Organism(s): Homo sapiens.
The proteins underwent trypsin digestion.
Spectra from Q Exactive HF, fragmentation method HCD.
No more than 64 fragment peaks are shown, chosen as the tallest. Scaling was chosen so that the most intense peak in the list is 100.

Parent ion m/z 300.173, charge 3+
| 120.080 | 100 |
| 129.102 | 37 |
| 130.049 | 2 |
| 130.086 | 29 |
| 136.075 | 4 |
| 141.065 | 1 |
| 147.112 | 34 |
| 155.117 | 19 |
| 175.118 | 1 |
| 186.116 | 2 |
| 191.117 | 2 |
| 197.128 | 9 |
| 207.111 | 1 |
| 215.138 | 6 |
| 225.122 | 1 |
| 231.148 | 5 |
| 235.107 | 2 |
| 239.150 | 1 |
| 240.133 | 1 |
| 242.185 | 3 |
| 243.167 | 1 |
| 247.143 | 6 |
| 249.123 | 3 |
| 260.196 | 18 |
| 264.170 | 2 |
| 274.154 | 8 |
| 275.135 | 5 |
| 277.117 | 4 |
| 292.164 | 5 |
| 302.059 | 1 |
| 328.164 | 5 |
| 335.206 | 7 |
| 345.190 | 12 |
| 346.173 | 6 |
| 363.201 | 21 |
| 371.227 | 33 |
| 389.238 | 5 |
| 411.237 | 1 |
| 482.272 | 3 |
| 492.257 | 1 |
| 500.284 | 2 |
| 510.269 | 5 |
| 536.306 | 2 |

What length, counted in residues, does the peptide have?
Residues: 7.

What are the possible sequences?
KYAFELK
Confidence: very strong

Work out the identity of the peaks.
120.080: F immonium, 129.102: y1-H2O+, 147.112: y1+, 371.227: y3-H2O+, 130.086: y1-NH3+, 363.201: b3+, 260.196: y2+, 345.190: b3-H2O+, 274.154: b2-H2O+, 335.206: a3+, 346.173: b3-NH3+, 292.164: b2+, 389.238: y3+, 275.135: b2-NH3+, 510.269: b4+, 136.075: Y immonium, 277.117: internal FE, 482.272: a4+, 242.185: y2-H2O+, 249.123: internal FE-CO, 264.170: a2+, 536.306: y4+, 235.107: internal YA, 186.116: y3-H2O++, 492.257: b4-H2O+, 207.111: internal YA-CO, 243.167: y2-NH3+

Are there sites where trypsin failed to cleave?
Total missed: 1 (after K1).

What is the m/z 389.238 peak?
m/z 389.238 is assigned as y3+, that is, the last 3 residues (ELK), charge 1+.